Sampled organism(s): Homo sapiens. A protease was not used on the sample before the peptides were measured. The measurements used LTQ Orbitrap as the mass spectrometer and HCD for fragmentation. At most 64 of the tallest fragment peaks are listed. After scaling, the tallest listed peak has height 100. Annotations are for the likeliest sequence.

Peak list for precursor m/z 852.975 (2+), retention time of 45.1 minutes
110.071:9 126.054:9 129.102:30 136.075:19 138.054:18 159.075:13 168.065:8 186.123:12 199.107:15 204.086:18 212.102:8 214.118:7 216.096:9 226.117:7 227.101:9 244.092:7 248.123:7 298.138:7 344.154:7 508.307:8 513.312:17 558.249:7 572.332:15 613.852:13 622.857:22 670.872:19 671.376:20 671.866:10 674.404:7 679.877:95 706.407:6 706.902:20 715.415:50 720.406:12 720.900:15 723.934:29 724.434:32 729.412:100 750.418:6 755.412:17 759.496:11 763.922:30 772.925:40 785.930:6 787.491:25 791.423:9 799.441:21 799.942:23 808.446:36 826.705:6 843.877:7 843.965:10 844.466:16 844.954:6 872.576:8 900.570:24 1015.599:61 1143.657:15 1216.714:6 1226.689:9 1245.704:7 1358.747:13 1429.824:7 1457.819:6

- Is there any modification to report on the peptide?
  No.

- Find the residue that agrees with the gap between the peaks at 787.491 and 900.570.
  Peak-to-peak difference 113.079; matches leucine or isoleucine (L/I), residue mass 113.084.

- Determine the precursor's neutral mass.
  The m/z less the proton mass (1.00728), all multiplied by 2, is 1703.935 Da.

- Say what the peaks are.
  159.075 internal SA, 186.123 internal NV-CO, 214.118 internal NV, 216.096 internal TN, 244.092 internal DQ, 248.123 y3, 344.154 internal QTN, 508.307 b8++, 572.332 b9++, 613.852 b10-H2O++, 622.857 b10++, 670.872 b11-H2O++, 671.376 b11-H2O++ isotope, 674.404 b5, 679.877 b11++, 720.406 b12-H2O++, 720.900 b12-NH3++, 729.412 b12++, 759.496 a6, 763.922 b13-H2O++, 772.925 b13++, 787.491 b6, 799.441 b14-H2O++, 799.942 b14-H2O++ isotope, 808.446 b14++, 843.965 p-H2O++, 844.466 p-H2O++ isotope, 872.576 a7, 900.570 b7, 1015.599 b8, 1143.657 b9, 1226.689 b10-H2O, 1358.747 b11, 1429.824 a12, 1457.819 b12

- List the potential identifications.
  KKRNFILDQTNVSAA (confidence 99%)